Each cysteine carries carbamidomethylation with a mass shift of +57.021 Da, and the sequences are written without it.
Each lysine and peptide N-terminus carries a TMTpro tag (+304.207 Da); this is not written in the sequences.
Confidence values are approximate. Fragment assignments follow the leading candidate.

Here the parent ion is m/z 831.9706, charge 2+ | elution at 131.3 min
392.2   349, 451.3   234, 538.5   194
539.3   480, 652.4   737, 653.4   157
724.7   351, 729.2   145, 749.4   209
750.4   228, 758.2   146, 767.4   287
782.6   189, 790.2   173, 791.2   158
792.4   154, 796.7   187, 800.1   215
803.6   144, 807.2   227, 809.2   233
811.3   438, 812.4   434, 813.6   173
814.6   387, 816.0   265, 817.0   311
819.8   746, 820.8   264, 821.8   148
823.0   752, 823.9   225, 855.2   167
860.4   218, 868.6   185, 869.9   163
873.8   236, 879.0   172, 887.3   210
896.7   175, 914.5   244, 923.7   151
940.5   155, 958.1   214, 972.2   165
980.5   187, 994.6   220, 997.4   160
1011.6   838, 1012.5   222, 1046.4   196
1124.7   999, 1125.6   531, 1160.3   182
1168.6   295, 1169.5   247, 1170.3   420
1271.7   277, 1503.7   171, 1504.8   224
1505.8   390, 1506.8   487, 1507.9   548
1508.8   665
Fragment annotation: 451.3 y1 | 652.4 y3 | 767.4 y4 | 914.5 y5 | 1124.7 y7 | 1271.7 y8 | 392.2 b1 | 539.3 b2 | 896.7 b5 | 1011.6 b6 | 750.4 y4-NH3 | 868.6 a5 | 749.4 b4 or y4-H2O | 823.0 parent-H2O++ | 653.4 y3 13C | 1012.5 b6 13C
Top hit: SFPLFDNSK, probability 99%
PTMs: only the fixed ones | Formula: C65[13C]14H121N13[15N]4O21 | Calculated mass: 1661.9274 Da | Precursor mass error: -0.5 ppm | Bond coverage: 6 of 8 | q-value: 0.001 | From protein: Protein FAM83B (FAM83B, Q5T0W9) | Residues: 664-672 | Taxon: Homo sapiens | Order taken from the database: P3-L4, N7-S8

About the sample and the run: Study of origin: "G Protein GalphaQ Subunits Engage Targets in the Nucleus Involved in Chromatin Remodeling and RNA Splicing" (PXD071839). Source organism: Homo sapiens. Recorded for this sample: strain: HEK293A; material: cells; extract: streptavidin pulldown of biotinylated proteins; multiplexed conditions: Galphaq(Q209L)-TurboID, Galphaq(wild type)-TurboID, TurboID-CaaX control. Digestion was done with trypsin. Fragmentation was carried out by CID, with Orbitrap Fusion as the instrument. Expect fragment mass errors of up to 0.5 m/z.